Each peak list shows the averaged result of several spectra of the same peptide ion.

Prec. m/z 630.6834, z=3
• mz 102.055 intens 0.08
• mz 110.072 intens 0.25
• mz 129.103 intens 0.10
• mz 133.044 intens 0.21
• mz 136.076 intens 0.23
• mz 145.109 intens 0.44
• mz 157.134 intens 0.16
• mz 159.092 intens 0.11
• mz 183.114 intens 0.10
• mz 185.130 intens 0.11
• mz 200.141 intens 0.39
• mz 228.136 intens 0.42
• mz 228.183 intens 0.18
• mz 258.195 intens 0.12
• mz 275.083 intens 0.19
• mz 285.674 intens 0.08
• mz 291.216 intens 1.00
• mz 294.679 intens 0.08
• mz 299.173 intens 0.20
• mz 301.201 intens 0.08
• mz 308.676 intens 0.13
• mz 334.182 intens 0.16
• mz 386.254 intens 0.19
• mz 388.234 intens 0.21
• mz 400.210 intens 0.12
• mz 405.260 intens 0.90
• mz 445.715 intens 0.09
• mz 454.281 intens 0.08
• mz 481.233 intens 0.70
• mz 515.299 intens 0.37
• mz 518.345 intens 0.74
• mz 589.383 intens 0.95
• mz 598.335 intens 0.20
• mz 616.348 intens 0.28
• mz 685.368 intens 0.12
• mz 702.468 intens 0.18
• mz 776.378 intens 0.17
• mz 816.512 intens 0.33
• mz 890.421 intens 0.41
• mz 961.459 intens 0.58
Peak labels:
  291.216 y(1)
  405.260 y(2)
  518.345 y(3)
  589.383 y(4)
  702.468 y(5)
  816.512 y(6)
  258.195 b(1)
  386.254 b(2)
  515.299 b(3)
  616.348 b(4)
  776.378 b(5)
  890.421 b(6)
  961.459 b(7)
  388.234 y(2)-NH3
  598.335 b(4)-H2O
  157.134 int AI-CO
  185.130 int AI
  200.141 int IN-CO
  228.136 int IN
  275.083 int C(cam)N
  299.173 int NAI
  102.055 imm E
  133.044 imm C(cam)
  145.109 intact tag
Putative peptide: (itraq4)-LQETC(cam)NAINIALNK(itraq4), 99%
Mods: an iTRAQ 4-plex tag on the N-terminus, carbamidomethylation on C5 and an iTRAQ 4-plex tag on K14
Formula: C75[13C]6H140N22[15N]2O25S
Calculated mass: 1889.0284 Da
Protein's organism: Plasmodium falciparum

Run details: This one is from Plasmodium falciparum. Peptide fragmentation: HCD.